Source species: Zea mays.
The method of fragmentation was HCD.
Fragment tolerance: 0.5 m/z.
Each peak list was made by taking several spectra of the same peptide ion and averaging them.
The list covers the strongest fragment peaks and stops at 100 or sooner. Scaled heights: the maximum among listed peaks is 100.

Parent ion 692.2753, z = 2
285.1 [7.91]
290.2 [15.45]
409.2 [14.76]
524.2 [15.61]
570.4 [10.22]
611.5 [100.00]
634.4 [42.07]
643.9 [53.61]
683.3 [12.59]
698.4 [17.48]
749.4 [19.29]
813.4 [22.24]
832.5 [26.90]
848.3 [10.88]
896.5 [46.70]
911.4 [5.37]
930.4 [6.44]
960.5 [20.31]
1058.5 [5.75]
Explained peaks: [(911.4, "y7"), (1058.5, "y8"), (848.3, "b7"), (698.4, "y6-H3PO4"), (813.4, "y7-H3PO4"), (960.5, "y8-H3PO4"), (570.4, "b5-H2O")]
Suggested sequence: STHM[Oxidation]DIM[Oxidation]PS[Phospho]PR (prob. 99%)
Molecular formula: C52H87N16O22PS2
Monoisotopic mass: 1382.5360 Da
Share of listed intensity explained: 20%
Bond coverage: 3 of 10